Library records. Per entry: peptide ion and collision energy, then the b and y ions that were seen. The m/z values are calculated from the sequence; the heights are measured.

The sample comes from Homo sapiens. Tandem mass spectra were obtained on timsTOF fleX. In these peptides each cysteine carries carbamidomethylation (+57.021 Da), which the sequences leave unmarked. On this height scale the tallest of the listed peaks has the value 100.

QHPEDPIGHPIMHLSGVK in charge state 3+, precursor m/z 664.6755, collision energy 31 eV
676.824 , 53 b12++
863.951 , 23 y16++
874.405 , 70 b8
923.457 , 98 b17++
981.555 , 100 y9
1011.464 , 81 b9

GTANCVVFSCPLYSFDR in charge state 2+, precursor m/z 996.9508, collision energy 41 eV
702.324 , 17 b7
849.392 , 83 b8
897.446 , 36 y7
936.424 , 98 b9
1057.477 , 92 y8
1096.455 , 100 b10
1144.509 , 30 y9

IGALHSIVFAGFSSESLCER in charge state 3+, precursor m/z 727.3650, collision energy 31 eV
557.745 , 35 y9++
793.351 , 33 y6
802.409 , 34 b16++
880.383 , 24 y7
938.546 , 32 b9
967.415 , 100 y8
1009.583 , 54 b10
1066.604 , 24 b11
1114.483 , 28 y9
1171.505 , 38 y10
1213.673 , 18 b12
1300.705 , 24 b13

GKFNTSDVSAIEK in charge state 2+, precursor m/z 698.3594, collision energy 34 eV
848.436 , 26 y8
849.410 , 24 b8
936.442 , 55 b9
949.484 , 62 y9
1007.479 , 93 b10
1063.527 , 33 y10
1120.563 , 74 b11
1210.595 , 100 y11

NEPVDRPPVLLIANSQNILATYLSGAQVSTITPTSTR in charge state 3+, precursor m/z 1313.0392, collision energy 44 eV
963.511 , 53 y9
986.037 , 57 b18++
1004.516 , 78 b9
1062.579 , 86 y10
1261.675 , 65 y12
1310.211 , 100 b24++

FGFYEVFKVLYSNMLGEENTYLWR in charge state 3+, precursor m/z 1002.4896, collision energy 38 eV
763.359 , 34 y12++
806.875 , 6 y13++
852.436 , 25 y6
863.421 , 17 b14++
890.408 , 7 b7
919.963 , 31 b15++
944.949 , 17 y15++
948.474 , 23 b16++
981.479 , 100 y7
994.483 , 28 y16++
1012.995 , 35 b17++
1018.503 , 32 b8
1077.516 , 30 b18++
1117.572 , 15 b9
1167.543 , 52 y9

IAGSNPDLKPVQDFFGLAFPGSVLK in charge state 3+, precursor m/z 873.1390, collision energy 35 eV
818.477 , 34 y8
861.467 , 42 y16++
988.583 , 15 y10
1088.096 , 100 y20++
1092.605 , 30 b11
1179.610 , 60 b23++

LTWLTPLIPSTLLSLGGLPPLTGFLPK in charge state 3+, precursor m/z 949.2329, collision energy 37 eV
872.524 , 75 y8
938.571 , 74 b8
954.564 , 39 y19++
969.577 , 100 y9
1035.624 , 29 b9
1082.661 , 50 y10
1116.174 , 18 y22++
1139.682 , 63 y11

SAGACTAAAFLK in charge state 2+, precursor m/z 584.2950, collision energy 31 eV
690.288 , 29 b8
881.455 , 19 y8
908.393 , 45 b10
952.492 , 41 y9
1009.514 , 100 y10
1021.477 , 66 b11

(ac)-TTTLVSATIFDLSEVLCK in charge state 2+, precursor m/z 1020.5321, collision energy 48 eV
930.514 , 73 b9
963.482 , 34 y8
1077.583 , 90 b10
1110.550 , 41 y9
1324.682 , 100 y11

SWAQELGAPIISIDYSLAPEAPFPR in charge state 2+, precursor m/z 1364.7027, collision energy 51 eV
813.425 , 32 y7
843.400 , 34 b8
884.462 , 11 y8
940.452 , 48 b9
997.547 , 100 y9
1053.536 , 67 b10
1084.579 , 11 y10
1166.620 , 44 b11
1366.737 , 91 b13